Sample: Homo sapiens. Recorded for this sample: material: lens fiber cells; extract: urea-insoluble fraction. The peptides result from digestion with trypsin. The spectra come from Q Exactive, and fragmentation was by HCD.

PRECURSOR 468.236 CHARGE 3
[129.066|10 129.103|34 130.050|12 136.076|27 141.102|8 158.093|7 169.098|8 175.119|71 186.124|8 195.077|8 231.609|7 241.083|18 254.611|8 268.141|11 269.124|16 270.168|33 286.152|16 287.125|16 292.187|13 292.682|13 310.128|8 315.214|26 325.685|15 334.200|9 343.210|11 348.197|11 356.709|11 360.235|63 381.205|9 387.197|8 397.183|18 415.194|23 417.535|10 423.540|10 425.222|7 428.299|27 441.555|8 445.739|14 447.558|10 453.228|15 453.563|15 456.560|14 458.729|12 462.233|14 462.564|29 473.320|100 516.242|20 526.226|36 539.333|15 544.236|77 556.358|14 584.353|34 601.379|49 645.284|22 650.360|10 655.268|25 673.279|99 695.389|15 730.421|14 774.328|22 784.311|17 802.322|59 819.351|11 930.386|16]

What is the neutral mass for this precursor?
Using (m/z − 1.00728) × 3, the mass is 1401.686 Da.

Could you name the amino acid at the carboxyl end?
Arginine [R].

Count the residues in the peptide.
Residue count: 10.

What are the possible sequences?
EREEEEQLK(+57.02)R
Chance of being right: 0.90
Alternative assignments: none in contention

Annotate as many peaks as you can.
{"473.320": "y3+", "673.279": "b5+", "544.236": "b4+", "175.119": "y1+", "360.235": "y2+", "802.322": "b6+", "601.379": "y4+", "526.226": "b4-H2O+", "584.353": "y4-NH3+", "462.564": "p-NH3+++", "655.268": "b5-H2O+", "415.194": "b3+", "645.284": "a5+", "774.328": "a6+", "516.242": "a4+", "397.183": "b3-H2O+", "784.311": "b6-H2O+", "930.386": "b7+", "269.124": "b2-NH3+", "286.152": "b2+", "462.233": "p-H2O+++", "730.421": "y5+", "292.682": "y4-NH3++", "343.210": "y2-NH3+", "268.141": "b2-H2O+", "356.709": "y5-H2O++", "387.197": "a3+", "158.093": "y1-NH3+", "425.222": "y9+++"}